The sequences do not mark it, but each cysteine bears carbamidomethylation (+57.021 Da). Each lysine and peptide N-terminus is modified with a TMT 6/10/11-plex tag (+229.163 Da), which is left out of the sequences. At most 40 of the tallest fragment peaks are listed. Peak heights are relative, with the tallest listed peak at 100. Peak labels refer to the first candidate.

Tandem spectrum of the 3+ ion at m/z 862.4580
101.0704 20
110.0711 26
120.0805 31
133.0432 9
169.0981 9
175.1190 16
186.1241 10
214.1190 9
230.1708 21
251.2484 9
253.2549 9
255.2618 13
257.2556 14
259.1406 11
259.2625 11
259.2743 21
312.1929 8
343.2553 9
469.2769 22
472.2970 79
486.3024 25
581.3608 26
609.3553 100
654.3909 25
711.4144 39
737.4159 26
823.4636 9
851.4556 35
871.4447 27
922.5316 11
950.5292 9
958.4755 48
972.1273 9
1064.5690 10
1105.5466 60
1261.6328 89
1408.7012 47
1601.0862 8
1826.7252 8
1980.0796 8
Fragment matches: immonium Q (101.0704), immonium H (110.0711), immonium F (120.0805), immonium C(cam) (133.0432), int(PA) (169.0981), y1 (175.1190), y3-H2O²⁺ (186.1241), int(NV) (214.1190), intact tag (230.1708), y2-NH3 (259.1406), int(PLT) (312.1929), b1 (343.2553), y4-NH3 (469.2769), b2 (472.2970), y4 (486.3024), a3 (581.3608), b3 (609.3553), y6 (654.3909), y7 (711.4144), b4 (737.4159), a5 (823.4636), b5 (851.4556), y8 (871.4447), a6 (922.5316), b6 (950.5292), y9 (958.4755), b7 (1064.5690), y10 (1105.5466), y12 (1261.6328), y13 (1408.7012)
Peptide: LEHQNVNLFGVFSCGPAPLTR
Estimated confidence: 0.99
Modifications: only the fixed ones; Chemical formula: C113[13C]4H182N31[15N]O32S; Error: +3.8 ppm; Explained intensity: 89%; Source protein: NAD(P)H oxidase (H2O2-forming) (MGAL_10B003361, A0A8B6EV54); Location: 1453-1473; Precursor neutral mass: 2584.352 Da; Order not shown by the fragments: G10-V11, P16-A17, P18-T20

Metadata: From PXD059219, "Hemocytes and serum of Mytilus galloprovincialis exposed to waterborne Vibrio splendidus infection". Sample source (organism): Mytilus galloprovincialis. Sample conditions: run type: fraction series; material: hemocytes; tmt mix: 5 control and 5 Vibrio splendidus infected pools; fraction: high pH fraction 8. The digestion used trypsin. MS instrument: LTQ Orbitrap Elite.